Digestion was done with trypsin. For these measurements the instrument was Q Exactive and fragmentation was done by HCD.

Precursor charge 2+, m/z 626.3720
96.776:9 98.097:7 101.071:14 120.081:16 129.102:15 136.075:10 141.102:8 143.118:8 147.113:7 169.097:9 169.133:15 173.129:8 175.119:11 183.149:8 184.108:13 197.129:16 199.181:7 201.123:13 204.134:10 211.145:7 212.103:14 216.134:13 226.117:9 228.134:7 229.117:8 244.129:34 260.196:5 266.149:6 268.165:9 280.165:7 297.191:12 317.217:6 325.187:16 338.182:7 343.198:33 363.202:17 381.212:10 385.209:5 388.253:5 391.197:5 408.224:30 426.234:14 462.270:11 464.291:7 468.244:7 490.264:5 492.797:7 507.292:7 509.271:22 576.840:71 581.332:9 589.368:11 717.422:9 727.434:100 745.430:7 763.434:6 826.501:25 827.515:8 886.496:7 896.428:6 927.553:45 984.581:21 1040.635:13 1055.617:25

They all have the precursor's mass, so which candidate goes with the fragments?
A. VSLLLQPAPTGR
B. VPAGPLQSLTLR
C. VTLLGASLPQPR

Chosen: B (VPAGPLQSLTLR). Matched b and y ions stand at 2 for A, 12 for B and 3 for C.

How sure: near certain, 99%
Labelled peaks: 175.12 y1 +R, 589.37 y5, 717.42 y6 +Q, 927.55 y8 +PL, 464.29 y8^2, 984.58 y9 +G, 492.80 y9^2, 1055.62 y10 +A, 576.84 y11^2 +P, 197.13 b2 +VP, 268.17 b3 +A, 325.19 b4 +G, 169.13 a2, 297.19 a4, 226.12 internal-PAG, 426.23 internal-PLQS, 101.07 imm(Q)